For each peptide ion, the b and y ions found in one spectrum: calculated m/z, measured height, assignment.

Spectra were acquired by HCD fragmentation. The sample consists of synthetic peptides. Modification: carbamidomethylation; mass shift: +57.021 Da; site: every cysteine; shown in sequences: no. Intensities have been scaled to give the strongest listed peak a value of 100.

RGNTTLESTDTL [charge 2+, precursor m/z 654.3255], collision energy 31
132.102	16	y1
214.130	1	b2
233.150	61	y2
322.180	5	b6++
328.173	3	b3
348.177	4	y3
386.701	14	b7++
429.220	8	b4
430.217	7	b8++
449.224	3	y4
480.741	1	b9++
530.268	30	b5
536.256	3	y5
538.254	2	b10++
588.778	21	b11++
643.352	67	b6
665.299	2	y6
772.395	100	b7
778.383	1	y7
859.427	35	b8
960.474	31	b9
1075.501	81	b10
1176.549	11	b11

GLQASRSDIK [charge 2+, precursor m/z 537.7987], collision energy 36
147.113	60	y1
171.113	18	b2
260.197	33	y2
299.171	11	b3
452.746	13	y8++
509.288	2	y9++
705.389	25	y6
776.426	63	y7
815.401	100	b8
904.485	40	y8
928.485	10	b9

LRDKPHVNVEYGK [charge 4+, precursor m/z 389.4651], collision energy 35
147.113	43	y1
204.134	100	y2
270.192	5	b2
320.851	7	b8+++
367.198	81	y3
374.217	75	b6++
385.219	17	b3
423.751	42	b7++
480.772	91	b8++
496.240	19	y4
513.314	5	b4
530.307	39	b9++
594.828	5	b10++
595.309	6	y5
747.426	5	b6

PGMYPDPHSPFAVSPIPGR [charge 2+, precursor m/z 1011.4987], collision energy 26
286.122	7	b3
329.193	9	y3
449.185	18	b4
539.330	6	y5
626.362	15	y6
661.265	100	b6
681.370	20	y13++
787.410	39	y15++
868.941	17	y16++
895.377	6	b8
934.462	5	y17++
982.409	16	b9
1040.589	9	y10
1127.621	7	y11
1361.732	88	y13
1396.635	6	b13
1573.812	16	y15

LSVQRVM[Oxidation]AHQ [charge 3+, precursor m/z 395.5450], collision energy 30
147.076	30	y1
201.123	18	b2
284.135	20	y2
300.192	2	b3
355.172	7	y3
379.192	13	y6++
443.222	24	y7++
492.756	46	y8++
502.208	3	y4
536.272	100	y9++
601.276	3	y5
757.377	3	y6
885.436	4	y7